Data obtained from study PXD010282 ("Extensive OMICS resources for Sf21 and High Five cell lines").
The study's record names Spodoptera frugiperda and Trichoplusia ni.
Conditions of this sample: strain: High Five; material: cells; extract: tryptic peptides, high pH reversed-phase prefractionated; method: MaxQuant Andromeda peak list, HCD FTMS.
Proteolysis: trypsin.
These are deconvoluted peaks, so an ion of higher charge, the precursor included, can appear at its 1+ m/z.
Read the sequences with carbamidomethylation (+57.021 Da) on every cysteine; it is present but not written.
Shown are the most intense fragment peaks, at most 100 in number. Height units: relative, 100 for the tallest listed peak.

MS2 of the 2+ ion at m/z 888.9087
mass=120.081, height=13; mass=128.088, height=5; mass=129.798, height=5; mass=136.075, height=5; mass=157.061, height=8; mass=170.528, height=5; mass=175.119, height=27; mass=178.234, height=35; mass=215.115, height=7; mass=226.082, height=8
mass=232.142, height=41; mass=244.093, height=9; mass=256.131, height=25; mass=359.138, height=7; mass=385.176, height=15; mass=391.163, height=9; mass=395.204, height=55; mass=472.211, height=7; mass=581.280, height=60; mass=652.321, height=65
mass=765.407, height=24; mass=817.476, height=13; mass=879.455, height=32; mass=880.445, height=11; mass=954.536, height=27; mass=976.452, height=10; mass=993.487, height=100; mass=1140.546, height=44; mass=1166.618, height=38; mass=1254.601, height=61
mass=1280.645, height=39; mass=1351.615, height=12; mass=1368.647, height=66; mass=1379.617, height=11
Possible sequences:
- SSSFNNFNNLAWYGR	99%
PTMs: none
Molecular formula: C80H109N23O24
Calculated mass: 1775.8016 Da
Matched intensity: 72%
Cleavages seen: 11 of 14
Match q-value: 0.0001
Source protein: Chromatin target of PRMT1 protein-like (LOC113501907, A0A7E5WEB1)
Organism: Trichoplusia ni
Measured neutral mass: 1775.803 Da
Residues the ladder does not order: S1-F4
Assignments:
- 175.12: y1+
- 232.14: y2+
- 395.20: y3+
- 581.28: y4+
- 652.32: y5+
- 765.41: y6+
- 879.46: y7+
- 993.49: y8+
- 1140.55: y9+
- 1254.60: y10+
- 1368.65: y11+
- 215.12: y2-NH3+
- 976.45: y8-NH3+
- 1351.62: y11-NH3+
- 157.06: b2-H2O+
- 244.09: b3-H2O+
- 391.16: b4-H2O+
- 120.08: imm F
- 136.08: imm Y